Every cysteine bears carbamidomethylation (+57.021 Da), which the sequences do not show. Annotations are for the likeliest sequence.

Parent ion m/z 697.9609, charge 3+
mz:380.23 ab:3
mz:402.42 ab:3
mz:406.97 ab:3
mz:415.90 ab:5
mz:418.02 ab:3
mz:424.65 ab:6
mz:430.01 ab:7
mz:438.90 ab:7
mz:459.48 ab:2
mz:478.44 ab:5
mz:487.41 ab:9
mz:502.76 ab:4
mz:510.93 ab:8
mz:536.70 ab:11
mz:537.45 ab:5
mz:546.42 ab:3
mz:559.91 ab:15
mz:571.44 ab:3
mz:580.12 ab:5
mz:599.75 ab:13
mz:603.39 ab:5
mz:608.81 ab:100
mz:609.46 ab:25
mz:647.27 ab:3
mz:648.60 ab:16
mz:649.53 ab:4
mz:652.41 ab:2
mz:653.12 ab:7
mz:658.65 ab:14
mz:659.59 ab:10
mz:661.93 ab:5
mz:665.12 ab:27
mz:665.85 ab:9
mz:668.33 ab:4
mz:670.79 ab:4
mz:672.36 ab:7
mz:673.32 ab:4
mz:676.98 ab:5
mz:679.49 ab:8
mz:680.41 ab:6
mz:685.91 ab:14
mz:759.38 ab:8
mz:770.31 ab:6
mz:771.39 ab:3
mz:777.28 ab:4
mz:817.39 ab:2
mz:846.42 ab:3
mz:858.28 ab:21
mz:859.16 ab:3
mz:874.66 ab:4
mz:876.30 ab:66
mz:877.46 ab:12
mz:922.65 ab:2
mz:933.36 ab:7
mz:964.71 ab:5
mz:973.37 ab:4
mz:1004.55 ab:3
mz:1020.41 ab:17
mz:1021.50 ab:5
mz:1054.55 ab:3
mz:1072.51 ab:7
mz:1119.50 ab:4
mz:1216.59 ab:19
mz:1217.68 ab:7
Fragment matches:
mz,ion
487.41,b8^2
536.70,b9^2
546.42,y6
559.91,y12-H3PO4^2
599.75,y12-H2O^2
603.39,y7
608.81,y12^2
658.65,y13^2
661.93,b11^2
672.36,y8-H3PO4
673.32,y8-H3PO4 M+1
770.31,y8
771.39,y8 M+1
777.28,b6
817.39,b14^2
858.28,b7-H2O
859.16,b7-H2O M+1
876.30,b7
877.46,b7 M+1
933.36,y9
1020.41,y10
1072.51,b9
1119.50,y11
1216.59,y12
Rank 1: EM(+15.99)RDNDVPVSYS(+79.97)GSGGPTK [75%]; else EM(+15.99)RDNDVPVSYSGS(+79.97)GGPTK [10%]; else EM(+15.99)RDNDVPVSY(+79.97)SGSGGPTK [10%]
These differ only in where the modification sits.
Neutral mass: 2090.861 Da

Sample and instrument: The specimen is from Arabidopsis thaliana. Sample details: material: guard cell protoplasts; extract: phosphopeptide enrichment (HAMMOC titania). Digestion: trypsin. Mass spectrometer: LTQ Orbitrap. Fragment m/z values are accurate only to about 0.5.